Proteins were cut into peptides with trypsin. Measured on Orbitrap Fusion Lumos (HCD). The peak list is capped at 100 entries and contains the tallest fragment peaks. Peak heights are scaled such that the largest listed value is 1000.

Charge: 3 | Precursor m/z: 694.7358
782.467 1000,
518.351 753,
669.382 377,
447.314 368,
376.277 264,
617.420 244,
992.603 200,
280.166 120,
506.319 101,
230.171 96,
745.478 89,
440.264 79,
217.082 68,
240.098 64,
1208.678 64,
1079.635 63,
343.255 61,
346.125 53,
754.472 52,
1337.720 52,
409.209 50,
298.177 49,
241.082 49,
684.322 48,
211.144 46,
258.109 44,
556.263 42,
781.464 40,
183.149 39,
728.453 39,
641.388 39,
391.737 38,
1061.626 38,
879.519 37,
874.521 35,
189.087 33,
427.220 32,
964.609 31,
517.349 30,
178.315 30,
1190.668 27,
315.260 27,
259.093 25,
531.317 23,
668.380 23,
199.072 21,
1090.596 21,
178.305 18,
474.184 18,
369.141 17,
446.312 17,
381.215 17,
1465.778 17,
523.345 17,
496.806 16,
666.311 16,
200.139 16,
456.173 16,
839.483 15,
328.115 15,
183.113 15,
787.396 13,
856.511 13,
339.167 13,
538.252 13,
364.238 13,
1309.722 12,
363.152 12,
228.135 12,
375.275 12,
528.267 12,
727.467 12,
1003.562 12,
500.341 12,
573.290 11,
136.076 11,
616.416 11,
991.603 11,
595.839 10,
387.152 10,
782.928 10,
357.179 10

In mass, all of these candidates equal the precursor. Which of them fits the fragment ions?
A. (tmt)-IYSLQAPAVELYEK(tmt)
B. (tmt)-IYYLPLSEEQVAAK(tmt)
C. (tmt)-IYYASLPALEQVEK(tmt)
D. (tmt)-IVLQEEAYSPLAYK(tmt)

B.

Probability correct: 99%
Peak identities:
376.277 → y1
447.314 → y2
518.351 → y3
617.420 → y4
745.478 → y5
874.521 → y6
1003.562 → y7
1090.596 → y8
343.255 → b1
506.319 → b2
669.382 → b3
782.467 → b4
879.519 → b5
992.603 → b6
1079.635 → b7
1208.678 → b8
1337.720 → b9
1465.778 → b10
500.341 → y3-H2O
728.453 → y5-NH3
856.511 → y6-H2O
1061.626 → b7-H2O
1190.668 → b8-H2O
315.260 → a1
641.388 → a3
754.472 → a4
964.609 → a6
1309.722 → a9
183.149 → int LP-CO
189.087 → int SE-CO
199.072 → int SE-H2O
200.139 → int QV-CO
211.144 → int LP
217.082 → int SE
228.135 → int QV
240.098 → int EQ-H2O
241.082 → int EE-H2O
258.109 → int EQ
259.093 → int EE
280.166 → int PLS-H2O
298.177 → int PLS
328.115 → int SEE-H2O
339.167 → int EQV-H2O
346.125 → int SEE
357.179 → int EQV
369.141 → int EEQ-H2O
387.152 → int EEQ
427.220 → int PLSE
474.184 → int SEEQ
556.263 → int PLSEE
684.322 → int PLSEEQ
136.076 → Y immonium
230.171 → cleaved tag